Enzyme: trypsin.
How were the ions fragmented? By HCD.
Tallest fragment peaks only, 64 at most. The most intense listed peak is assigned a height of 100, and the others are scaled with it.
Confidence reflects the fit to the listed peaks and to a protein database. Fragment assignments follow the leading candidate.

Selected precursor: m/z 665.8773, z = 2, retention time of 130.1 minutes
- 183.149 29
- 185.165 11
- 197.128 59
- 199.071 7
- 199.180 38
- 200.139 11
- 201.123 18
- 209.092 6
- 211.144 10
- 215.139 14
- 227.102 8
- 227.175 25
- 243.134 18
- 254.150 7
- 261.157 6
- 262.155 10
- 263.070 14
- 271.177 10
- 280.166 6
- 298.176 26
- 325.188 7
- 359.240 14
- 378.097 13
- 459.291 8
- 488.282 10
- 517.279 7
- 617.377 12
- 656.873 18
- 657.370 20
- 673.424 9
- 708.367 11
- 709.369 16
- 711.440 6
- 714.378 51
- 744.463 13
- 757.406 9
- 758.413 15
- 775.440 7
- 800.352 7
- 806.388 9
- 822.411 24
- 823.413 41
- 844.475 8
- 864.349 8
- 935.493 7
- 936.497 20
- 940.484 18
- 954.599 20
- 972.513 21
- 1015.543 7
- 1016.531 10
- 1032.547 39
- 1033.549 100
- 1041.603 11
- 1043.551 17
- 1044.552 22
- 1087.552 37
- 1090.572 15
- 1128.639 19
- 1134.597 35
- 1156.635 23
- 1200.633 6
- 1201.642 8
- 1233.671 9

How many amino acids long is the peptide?
It has 11 residues.

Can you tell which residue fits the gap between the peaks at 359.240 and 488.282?
For a gap of 129.042, the match is glutamate (E), with residue mass 129.043.

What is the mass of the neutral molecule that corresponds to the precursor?
1329.740 Da, calculated as (m/z − 1.00728) × 2.

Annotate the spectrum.
199.180 [a2], 227.175 [b2], 271.177 [y2-NH3], 359.240 [y3], 488.282 [y4], 617.377 [b5], 656.873 [precursor-H2O²⁺], 657.370 [precursor-NH3²⁺], 714.378 [y6], 940.484 [y8-NH3], 972.513 [b8], 1043.551 [b9], 1044.552 [b9 iso1], 1087.552 [y9-NH3], 1128.639 [a10], 1156.635 [b10], 1200.633 [y10-NH3], 1201.642 [y10-NH3 iso1]

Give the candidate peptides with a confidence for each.
ILFSRPEEALR
Estimated confidence: 99%

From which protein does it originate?
Thioredoxin (CT1215, Q8KD40), residues 154 to 164.

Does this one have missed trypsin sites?
Zero missed sites.

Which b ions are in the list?
b2, b5, b8, b9 and b10.